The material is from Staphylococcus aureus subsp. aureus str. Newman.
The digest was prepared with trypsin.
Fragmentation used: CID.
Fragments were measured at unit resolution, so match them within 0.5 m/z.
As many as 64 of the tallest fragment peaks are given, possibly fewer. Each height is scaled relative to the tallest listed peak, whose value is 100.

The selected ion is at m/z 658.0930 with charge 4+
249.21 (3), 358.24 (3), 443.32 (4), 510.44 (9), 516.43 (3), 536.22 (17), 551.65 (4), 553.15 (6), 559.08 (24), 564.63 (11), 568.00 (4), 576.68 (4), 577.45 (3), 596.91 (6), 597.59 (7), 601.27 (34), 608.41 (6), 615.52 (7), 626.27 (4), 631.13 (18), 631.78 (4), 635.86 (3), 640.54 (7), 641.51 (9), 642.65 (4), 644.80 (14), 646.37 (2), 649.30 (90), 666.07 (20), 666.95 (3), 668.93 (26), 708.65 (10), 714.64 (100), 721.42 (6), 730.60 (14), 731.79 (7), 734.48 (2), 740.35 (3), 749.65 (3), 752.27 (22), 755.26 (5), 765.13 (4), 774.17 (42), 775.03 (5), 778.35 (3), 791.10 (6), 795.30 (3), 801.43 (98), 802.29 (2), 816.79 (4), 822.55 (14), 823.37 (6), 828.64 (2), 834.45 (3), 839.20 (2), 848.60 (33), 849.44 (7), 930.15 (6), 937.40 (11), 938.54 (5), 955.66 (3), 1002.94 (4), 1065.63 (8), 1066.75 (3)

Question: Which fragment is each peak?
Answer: {"b3-H2O": 358.24, "y14-H2O³⁺": 510.44, "y10²⁺ or y15³⁺": 559.08, "b5-H2O": 608.41, "y11²⁺": 615.52, "b5": 626.27, "y17³⁺": 631.13, "b11-H2O²⁺": 641.51, "y12²⁺": 666.07, "y18³⁺": 668.93, "y19³⁺": 714.64, "y13²⁺": 730.60, "y7": 734.48, "y20³⁺": 752.27, "y14²⁺": 774.17, "y21³⁺": 801.43, "b7-H2O or b22-H2O³⁺": 822.55, "b8": 955.66, "b9-H2O": 1065.63, "b9-H2O isotope": 1066.75}

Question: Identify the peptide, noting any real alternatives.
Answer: EVFIHLTDKSETIRPELSNASDK
Match confidence: firm, 99%
Other possibilities: n/a

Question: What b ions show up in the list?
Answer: b5 and b8.